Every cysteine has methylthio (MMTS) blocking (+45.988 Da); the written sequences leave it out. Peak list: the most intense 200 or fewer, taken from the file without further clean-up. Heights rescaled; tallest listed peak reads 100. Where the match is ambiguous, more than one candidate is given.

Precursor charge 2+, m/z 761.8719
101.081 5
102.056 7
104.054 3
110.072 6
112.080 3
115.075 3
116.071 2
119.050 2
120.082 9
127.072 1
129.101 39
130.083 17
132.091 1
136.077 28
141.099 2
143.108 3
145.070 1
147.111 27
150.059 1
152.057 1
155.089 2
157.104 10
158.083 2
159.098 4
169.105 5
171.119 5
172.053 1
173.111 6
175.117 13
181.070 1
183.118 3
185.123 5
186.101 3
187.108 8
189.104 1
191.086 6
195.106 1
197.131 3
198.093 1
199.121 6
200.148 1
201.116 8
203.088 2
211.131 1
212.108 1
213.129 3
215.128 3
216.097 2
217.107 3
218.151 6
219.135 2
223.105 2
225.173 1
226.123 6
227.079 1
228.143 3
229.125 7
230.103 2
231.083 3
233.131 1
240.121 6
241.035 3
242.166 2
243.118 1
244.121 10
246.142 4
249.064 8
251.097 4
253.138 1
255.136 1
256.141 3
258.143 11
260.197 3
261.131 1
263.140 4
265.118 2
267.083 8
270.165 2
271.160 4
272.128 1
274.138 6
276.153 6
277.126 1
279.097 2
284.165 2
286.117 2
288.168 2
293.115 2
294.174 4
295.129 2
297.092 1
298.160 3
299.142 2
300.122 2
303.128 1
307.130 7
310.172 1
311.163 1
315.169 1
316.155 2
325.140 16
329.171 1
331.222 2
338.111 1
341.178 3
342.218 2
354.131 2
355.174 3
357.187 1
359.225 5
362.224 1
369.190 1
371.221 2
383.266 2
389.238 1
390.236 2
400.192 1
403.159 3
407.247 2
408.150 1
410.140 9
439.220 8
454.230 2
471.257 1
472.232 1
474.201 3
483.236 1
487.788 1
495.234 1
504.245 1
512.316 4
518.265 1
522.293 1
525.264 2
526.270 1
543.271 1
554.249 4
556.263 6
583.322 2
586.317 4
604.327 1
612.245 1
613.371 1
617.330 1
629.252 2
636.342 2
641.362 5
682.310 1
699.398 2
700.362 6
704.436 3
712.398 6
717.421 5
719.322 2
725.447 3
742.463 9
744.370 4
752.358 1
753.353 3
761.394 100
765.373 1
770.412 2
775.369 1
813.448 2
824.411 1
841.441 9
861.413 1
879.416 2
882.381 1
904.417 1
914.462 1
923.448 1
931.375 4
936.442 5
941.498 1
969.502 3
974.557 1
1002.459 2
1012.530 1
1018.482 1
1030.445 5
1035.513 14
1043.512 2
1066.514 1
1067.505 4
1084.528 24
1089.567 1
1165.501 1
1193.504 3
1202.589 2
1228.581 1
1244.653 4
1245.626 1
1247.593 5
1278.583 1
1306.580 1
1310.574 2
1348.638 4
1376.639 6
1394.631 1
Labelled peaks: 147.111 -> y1 | 276.153 -> y2 | 439.220 -> y3 | 554.249 -> y4 | 682.310 -> y5 | 882.381 -> y7 | 512.316 -> b4 | 641.362 -> b5 | 712.398 -> b6 | 841.441 -> b7 | 969.502 -> b8 | 1084.528 -> b9 | 1247.593 -> b10 | 1376.639 -> b11 | 129.101 -> y1-H2O | 258.143 -> y2-H2O | 1348.638 -> y11-H2O | 824.411 -> b7-NH3 | 1066.514 -> b9-H2O | 1067.505 -> b9-NH3 | 613.371 -> a5 | 813.448 -> a7 | 753.353 -> precursor-NH3^2 | 102.056 -> Imm-E | 136.077 -> Imm-Y
Best hit: RLLEEAEQDYEK
Confidence: confident, 99%
Modifications: none; Precursor error: -1.2 ppm; Neutral mass: 1521.729 Da; Order not shown by the fragments: R1-E4

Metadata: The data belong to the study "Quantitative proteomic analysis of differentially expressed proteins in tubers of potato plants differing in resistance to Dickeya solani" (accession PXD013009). This sample is of Solanum tuberosum origin. Experimental condition: material: tuber tissue. Enzymatic digestion was performed using trypsin. MS used: Q Exactive.